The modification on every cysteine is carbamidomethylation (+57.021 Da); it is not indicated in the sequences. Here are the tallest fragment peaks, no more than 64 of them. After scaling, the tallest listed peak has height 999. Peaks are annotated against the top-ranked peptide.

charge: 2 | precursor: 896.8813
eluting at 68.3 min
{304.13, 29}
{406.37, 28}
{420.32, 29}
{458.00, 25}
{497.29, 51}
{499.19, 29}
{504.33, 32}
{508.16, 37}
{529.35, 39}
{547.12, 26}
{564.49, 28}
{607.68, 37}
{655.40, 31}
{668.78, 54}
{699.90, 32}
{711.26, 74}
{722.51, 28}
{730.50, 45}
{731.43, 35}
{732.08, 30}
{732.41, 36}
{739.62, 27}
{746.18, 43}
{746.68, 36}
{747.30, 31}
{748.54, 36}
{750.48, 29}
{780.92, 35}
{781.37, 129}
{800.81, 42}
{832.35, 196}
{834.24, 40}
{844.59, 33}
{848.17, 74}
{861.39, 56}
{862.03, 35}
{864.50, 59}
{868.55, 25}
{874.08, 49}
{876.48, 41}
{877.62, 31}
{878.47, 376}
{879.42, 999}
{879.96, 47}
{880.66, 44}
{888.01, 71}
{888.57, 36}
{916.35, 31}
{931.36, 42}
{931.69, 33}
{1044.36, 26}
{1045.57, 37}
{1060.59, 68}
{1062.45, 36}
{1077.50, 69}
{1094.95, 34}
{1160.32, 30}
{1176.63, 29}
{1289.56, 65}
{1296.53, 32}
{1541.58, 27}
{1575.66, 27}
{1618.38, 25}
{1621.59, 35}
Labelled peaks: 1289.56 = b12; 746.18 = y6; 931.36 = y8; 834.24 = a8; 504.33 = y4; 1160.32 = b11; 304.13 = y2; 547.12 = b5
Rank 1: GEAECSVEGQLEAEER
How sure: 90%
Precursor mass error: -5.6 ppm; Cleavages seen: 6 of 15; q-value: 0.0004; Organism: Prymnesium parvum; Observed mass: 1791.748 Da; Residues whose order the peaks leave open: G1-C5, S6-E8, G9-Q10, A13-E14, E15-R16

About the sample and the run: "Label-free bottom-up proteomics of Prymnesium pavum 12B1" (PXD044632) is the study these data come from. Material from Prymnesium parvum was analysed. Conditions of this sample: strain: 12B1; material: lyophilized cell pellet; extract: tryptic peptides (urea/SDS lysate). Digestion enzyme: trypsin. The fragmentation method was CID, and the measurements were made on Orbitrap Fusion. MS2 resolution: low (0.5 m/z tolerance).